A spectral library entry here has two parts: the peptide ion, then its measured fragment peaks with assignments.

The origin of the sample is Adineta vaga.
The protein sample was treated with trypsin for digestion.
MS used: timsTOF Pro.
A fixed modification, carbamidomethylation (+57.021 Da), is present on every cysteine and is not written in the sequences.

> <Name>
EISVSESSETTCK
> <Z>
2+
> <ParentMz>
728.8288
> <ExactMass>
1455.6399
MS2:
'215.14','12' = a2
'225.12','4' = b2-H2O
'243.13','10' = b2
'294.15','8'
'307.14','8' = y2
'312.15','24' = b3-H2O
'330.17','15' = b3
'365.22','8'
'383.23','12'
'385.17','4'
'393.21','14'
'408.19','12' = y3
'411.23','20' = b4-H2O
'429.24','4' = b4
'480.24','6'
'498.26','13' = b5-H2O
'506.21','3'
'509.24','18' = y4
'510.23','5'
'514.71','4' = y9++
'516.26','5' = b5
'564.25','4' = y10++
'598.76','5' = y11-H2O++
'607.77','5' = y11++
'609.29','4'
'617.30','3'
'627.30','5' = b6-H2O
'638.28','11' = y5
'711.32','5'
'714.33','4' = b7-H2O
'719.82','4' = precursor-H2O++
'725.31','23' = y6
'794.34','4' = y7-H2O
'812.35','52' = y7
'923.38','4' = y8-H2O
'941.39','29' = y8
'1010.41','10' = y9-H2O
'1028.42','100' = y9
'1127.49','18' = y10
'1214.52','38' = y11
//
Reliability: 0.99

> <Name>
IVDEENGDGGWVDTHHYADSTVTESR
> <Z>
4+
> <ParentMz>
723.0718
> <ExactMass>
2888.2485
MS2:
'245.08','21' = int(DE)
'262.15','25' = y2
'328.19','20' = b3
'374.12','26'
'492.24','96' = y4
'545.19','19'
'573.26','17' = y15+++
'591.31','56' = y5
'633.29','26' = y11++
'636.29','18'
'673.64','19'
'674.31','23'
'730.66','23' = y20+++
'779.39','48' = y7
'806.02','29'
'806.68','36'
'809.86','100' = y14++
'811.69','22' = y22+++
'854.71','19' = y23+++
'859.39','61' = y15++
'882.70','18'
'887.38','22'
'887.70','72'
'893.04','93' = y24+++
'894.42','24' = y8
'964.98','42'
'965.45','37' = y9
'980.94','24' = y17++
'981.44','36' = y17++ 13C
'1009.45','29' = y18++
'1009.96','85'
'1035.40','18'
'1067.48','30'
'1095.47','47' = y20++
'1128.52','41' = y10
'1141.98','17'
'1152.50','49' = y21++
'1208.52','19' = y22-NH3++
'1217.52','17'
'1265.58','19' = y11
//
Reliability: 0.99

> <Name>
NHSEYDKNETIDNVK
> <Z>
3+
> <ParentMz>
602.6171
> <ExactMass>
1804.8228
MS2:
'244.09','14'
'252.11','15' = b2
'412.71','16'
'481.24','32'
'509.25','14'
'549.93','15'
'564.93','17'
'565.28','17'
'588.32','14'
'588.34','29' = y5
'591.27','62'
'591.94','18'
'593.77','16'
'593.81','39'
'594.05','14'
'596.94','14' = precursor-NH3+++
'597.27','36'
'597.97','19'
'600.57','15'
'605.07','100'
'605.32','45'
'650.80','61'
'651.29','21'
'687.35','22'
'689.38','48' = y6
'690.85','17'
'716.39','17'
'724.31','38'
'732.33','22'
'746.28','18' = b6
'769.86','14'
'777.87','49' = y13++
'780.83','24' = b13++
'780.90','30'
'787.84','14'
'818.43','34' = y7
'870.37','14'
'874.39','18'
'932.48','14' = y8
'933.48','18'
//
Reliability: 0.99

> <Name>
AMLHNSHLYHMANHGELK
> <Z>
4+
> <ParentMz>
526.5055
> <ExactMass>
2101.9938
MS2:
'302.13','25'
'324.13','35' = int(HGE)
'339.14','34' = int(HNS)
'396.20','38'
'431.21','32'
'446.26','39' = y4
'452.23','34'
'453.22','22' = b4
'454.19','21' = int(HMAN)
'476.20','49' = int(HNSH)
'513.28','28'
'518.75','52' = y9++
'529.91','21'
'547.92','34'
'561.29','36'
'589.29','75'
'596.62','42' = y15+++
'600.28','100' = y10++
'603.30','24'
'634.31','29' = y16+++
'634.65','39' = y16+++ 13C
'640.25','35'
'657.33','21'
'672.29','25'
'674.32','23'
'697.36','37' = y6
'702.37','24'
'727.36','27'
'752.35','34' = b13-NH3++
'753.34','61'
'760.85','23' = b13++
'764.83','26'
'768.40','52' = y7
'791.36','45' = b7
'821.87','38'
'826.39','40'
'826.90','27'
'890.40','37'
'899.44','82' = y8
'1036.50','35' = y9
//
Reliability: 0.99